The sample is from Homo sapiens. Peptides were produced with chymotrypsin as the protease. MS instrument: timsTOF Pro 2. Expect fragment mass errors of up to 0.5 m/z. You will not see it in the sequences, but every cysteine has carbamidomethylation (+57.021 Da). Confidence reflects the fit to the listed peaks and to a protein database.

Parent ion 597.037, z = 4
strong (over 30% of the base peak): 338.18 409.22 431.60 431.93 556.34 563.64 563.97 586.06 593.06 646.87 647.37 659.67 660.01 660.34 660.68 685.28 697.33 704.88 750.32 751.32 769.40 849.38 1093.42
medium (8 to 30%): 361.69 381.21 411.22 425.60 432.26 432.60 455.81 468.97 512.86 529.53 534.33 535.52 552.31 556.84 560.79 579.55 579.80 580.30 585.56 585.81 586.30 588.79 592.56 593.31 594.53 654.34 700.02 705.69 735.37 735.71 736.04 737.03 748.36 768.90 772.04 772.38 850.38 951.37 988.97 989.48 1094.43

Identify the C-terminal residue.
Y = tyrosine.

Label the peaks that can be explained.
381.21: a4, 409.22: b4, 431.60: y11+++, 534.33: y9++, 563.64: b15+++, 592.56: p-H2O++++, 593.31: a6, 646.87: y11++, 659.67: b12++ or y17+++, 697.33: y6, 750.32: b7, 751.32: b7 13C, 768.90: y13++, 772.04: b14-H2O++ or y20+++, 849.38: b8, 988.97: y17++, 1093.42: b10, 1094.43: b10 13C

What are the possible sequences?
AAEHPDEVEDPKNKKDAKSNY, almost certain

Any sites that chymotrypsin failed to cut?
None.

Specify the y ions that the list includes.
y6, y9, y11, y13 and y17.

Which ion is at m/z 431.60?
For m/z 431.60, the assignment is y11+++: the last 11 residues (PKNKKDAKSNY), charge 3+.